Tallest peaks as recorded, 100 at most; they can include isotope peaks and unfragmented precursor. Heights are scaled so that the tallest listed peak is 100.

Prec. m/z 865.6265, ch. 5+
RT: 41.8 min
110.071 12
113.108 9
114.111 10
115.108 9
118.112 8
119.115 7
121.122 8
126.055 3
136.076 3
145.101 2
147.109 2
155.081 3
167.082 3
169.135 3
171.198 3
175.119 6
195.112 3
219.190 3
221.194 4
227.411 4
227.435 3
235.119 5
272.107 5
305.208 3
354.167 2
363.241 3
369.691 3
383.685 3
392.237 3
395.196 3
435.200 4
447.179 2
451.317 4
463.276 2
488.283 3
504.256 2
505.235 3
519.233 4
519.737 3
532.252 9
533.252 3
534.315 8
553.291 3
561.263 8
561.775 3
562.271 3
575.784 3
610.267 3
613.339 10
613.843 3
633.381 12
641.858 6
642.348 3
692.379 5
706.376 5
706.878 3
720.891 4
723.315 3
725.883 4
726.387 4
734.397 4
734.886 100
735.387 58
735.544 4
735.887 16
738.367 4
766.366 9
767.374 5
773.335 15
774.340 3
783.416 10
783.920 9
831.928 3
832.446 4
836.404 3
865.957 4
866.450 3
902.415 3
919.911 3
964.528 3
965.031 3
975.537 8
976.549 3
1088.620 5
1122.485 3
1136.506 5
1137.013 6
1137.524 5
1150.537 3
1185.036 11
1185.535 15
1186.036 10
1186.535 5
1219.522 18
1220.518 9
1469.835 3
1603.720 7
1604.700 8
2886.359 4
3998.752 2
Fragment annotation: 175.119 -> y1, 561.263 -> y4, 773.335 -> y6, 1122.485 -> y9, 1219.522 -> y10, 610.267 -> y10++, 1603.720 -> y13, 1136.506 -> y19++, 1185.036 -> y20++, 392.237 -> b1, 463.276 -> b2, 534.315 -> b3, 633.381 -> b4, 975.537 -> b7, 1088.620 -> b8, 613.339 -> b9++, 641.858 -> b10++, 706.376 -> b11++, 734.886 -> b12++, 783.416 -> b13++, 831.928 -> b14++, 725.883 -> b12-H2O++, 155.081 -> internal GP, 195.112 -> internal PP, 235.119 -> internal HP, 272.107 -> internal PC[+71.0371], 435.200 -> internal PAEH, 488.283 -> internal PPPPV, 532.252 -> internal PPAEH, 110.071 -> imm H, 136.076 -> imm Y, 113.108 -> tag reporter, 114.111 -> tag reporter, 115.108 -> tag reporter, 118.112 -> tag reporter, 119.115 -> tag reporter, 121.122 -> tag reporter, 533.252 -> internal PPAEH M+1, 562.271 -> y4 M+1, 613.843 -> b9++ M+1, 706.878 -> b11++ M+1, 726.387 -> b12-H2O++ M+1, 735.387 -> b12++ M+1, 735.887 -> b12++ M+2, 774.340 -> y6 M+1, 783.920 -> b13++ M+1, 976.549 -> b7 M+1, 1137.013 -> y19++ M+1, 1137.524 -> y19++ M+2, 1185.535 -> y20++ M+1, 1186.036 -> y20++ M+2, 1186.535 -> y20++ M+3, 1220.518 -> y10 M+1
Putative peptide: [+304.2054]-SAAVINDLHGEGPPPPVPPAEHPHPC[+71.0371]LPGYEPDEQER
How sure: 70%
Alternative assignments: none in contention

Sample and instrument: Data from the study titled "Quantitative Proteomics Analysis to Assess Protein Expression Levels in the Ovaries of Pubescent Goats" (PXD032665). Material from Capra hircus was analysed. Sample conditions: strain: Anhui white goat; material: ovary; itraq mix: prepubertal and pubertal ovaries. Enzyme: trypsin. Instrument: Q Exactive HF.